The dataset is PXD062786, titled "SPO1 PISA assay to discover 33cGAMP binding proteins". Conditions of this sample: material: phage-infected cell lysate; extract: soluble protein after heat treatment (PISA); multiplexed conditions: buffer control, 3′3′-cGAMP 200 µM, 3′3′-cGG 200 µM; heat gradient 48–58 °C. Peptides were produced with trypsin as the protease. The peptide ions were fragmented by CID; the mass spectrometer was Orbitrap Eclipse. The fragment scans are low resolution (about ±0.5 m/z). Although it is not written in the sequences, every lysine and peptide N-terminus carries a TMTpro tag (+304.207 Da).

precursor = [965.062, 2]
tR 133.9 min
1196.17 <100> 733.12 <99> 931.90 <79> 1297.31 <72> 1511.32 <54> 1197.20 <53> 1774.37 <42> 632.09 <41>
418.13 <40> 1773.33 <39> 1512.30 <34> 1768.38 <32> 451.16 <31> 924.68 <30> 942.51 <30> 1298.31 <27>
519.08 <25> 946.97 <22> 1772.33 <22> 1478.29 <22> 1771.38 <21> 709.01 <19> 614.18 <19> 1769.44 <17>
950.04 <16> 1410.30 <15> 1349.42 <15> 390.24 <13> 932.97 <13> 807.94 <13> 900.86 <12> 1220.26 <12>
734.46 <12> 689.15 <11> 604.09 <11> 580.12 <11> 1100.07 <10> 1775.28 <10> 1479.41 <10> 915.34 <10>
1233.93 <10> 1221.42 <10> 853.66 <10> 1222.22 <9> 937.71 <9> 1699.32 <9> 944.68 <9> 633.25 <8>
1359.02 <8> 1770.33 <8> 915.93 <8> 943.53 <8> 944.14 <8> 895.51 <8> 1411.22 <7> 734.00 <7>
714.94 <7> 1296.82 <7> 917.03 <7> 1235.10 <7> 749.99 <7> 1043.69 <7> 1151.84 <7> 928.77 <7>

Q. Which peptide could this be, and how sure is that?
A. ITITPQYVEEK
Match probability: 99%

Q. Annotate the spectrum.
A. 418.13 (b1); 451.16 (y1); 519.08 (b2); 580.12 (y2); 604.09 (a3); 614.18 (b3-H2O); 632.09 (b3); 633.25 (b3 isotope); 709.01 (y3); 733.12 (b4); 734.00 (b4 isotope); 1196.17 (y7); 1197.20 (y7 isotope); 1220.26 (b8); 1221.42 (b8 isotope); 1297.31 (y8); 1298.31 (y8 isotope); 1349.42 (b9); 1410.30 (y9); 1411.22 (y9 isotope)

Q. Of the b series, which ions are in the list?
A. b1, b2, b3, b4, b8 and b9.